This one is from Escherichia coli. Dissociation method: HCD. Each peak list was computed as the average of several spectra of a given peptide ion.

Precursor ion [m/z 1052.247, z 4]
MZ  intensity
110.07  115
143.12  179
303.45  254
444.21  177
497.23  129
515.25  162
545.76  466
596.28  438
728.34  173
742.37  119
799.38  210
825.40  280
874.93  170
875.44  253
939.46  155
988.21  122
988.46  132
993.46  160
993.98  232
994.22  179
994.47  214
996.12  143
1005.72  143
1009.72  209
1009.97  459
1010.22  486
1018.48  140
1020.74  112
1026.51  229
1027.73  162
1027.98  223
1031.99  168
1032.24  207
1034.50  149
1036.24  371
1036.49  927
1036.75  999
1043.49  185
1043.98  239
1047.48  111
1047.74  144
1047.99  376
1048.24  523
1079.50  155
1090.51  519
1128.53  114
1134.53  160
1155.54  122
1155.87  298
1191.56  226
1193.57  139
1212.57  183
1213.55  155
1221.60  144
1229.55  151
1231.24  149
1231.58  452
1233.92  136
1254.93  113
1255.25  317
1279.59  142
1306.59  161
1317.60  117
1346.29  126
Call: VASGEAGGITQHIGAYHVETENGM[Oxidation]ITFLDTPGHAAFTSM[Oxidation]R
Assignment confidence: 0.90
Modifications: oxidation on M24 and oxidation on M39 | Share of listed intensity explained: 67% | Bond coverage: 14 of 39 | Protein match: Translation initiation factor IF-2 (infB, P0A705) | Residues: 416-455
Ions assigned: 110.07 is Imm-H, 143.12 is a2, 444.21 is b5, 497.23 is y9(2+), 515.25 is b6, 545.76 is y10(2+), 596.28 is y11(2+), 728.34 is y6, 742.37 is b9, 799.38 is y7, 825.40 is b17(2+), 939.46 is b19(2+), 993.46 is y9, 1009.72 is y38(4+), 1009.97 is y38(4+) 13C, 1010.22 is y38(4+) 13C2, 1026.51 is y10-CH4SO, 1036.24 is p-CH4SO(4+), 1036.49 is p-CH4SO(4+) 13C, 1036.75 is p-CH4SO(4+) 13C2, 1047.74 is p-H2O(4+), 1047.99 is p-NH3(4+), 1048.24 is p-NH3(4+) 13C, 1090.51 is y10, 1155.54 is y31(3+), 1155.87 is y31(3+) 13C, 1191.56 is y11, 1213.55 is b24(2+), 1229.55 is y22(2+), 1231.24 is y34(3+), 1231.58 is y34(3+) 13C, 1254.93 is y35(3+), 1255.25 is y35(3+) 13C, 1306.59 is y12